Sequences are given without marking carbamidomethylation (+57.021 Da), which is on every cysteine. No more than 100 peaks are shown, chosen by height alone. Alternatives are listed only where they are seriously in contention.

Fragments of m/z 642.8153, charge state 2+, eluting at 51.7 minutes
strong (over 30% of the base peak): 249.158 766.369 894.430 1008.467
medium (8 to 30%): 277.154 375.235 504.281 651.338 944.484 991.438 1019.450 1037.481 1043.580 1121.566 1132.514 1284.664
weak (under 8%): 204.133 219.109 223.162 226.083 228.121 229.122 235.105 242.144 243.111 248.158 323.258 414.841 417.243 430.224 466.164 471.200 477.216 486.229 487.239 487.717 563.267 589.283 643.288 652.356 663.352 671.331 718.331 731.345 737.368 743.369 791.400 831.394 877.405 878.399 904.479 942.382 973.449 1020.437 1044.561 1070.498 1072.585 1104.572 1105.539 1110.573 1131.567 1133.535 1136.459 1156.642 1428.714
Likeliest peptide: YLNQDFESLR
Confidence: 99%
Modifications: none
Elemental formula: C57H85N15O19
Calculated mass: 1283.6146 Da
Mass error: +1.1 ppm
Backbone bonds with an ion: 7 of 9
Interpreted peaks:
1008.467: y8
249.158: a2
766.369: y6
894.430: y7
651.338: y5
277.154: b2
991.438: y8-NH3
1121.566: y9
375.235: y3
504.281: y4
877.405: y7-NH3

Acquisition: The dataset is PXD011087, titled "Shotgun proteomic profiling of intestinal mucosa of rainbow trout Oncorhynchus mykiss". Taxon: Oncorhynchus mykiss. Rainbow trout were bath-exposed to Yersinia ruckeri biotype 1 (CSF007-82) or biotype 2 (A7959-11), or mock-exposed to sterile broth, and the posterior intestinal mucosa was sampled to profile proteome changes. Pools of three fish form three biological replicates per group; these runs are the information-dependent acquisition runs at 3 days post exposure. Recorded for this sample: material: posterior intestinal mucosa; treatment: mock exposure (sterile tryptic soya broth); time: 3 days post exposure; extract: FASP tryptic digest. Protease for the digest: trypsin. The peptides were measured on TripleTOF 5600.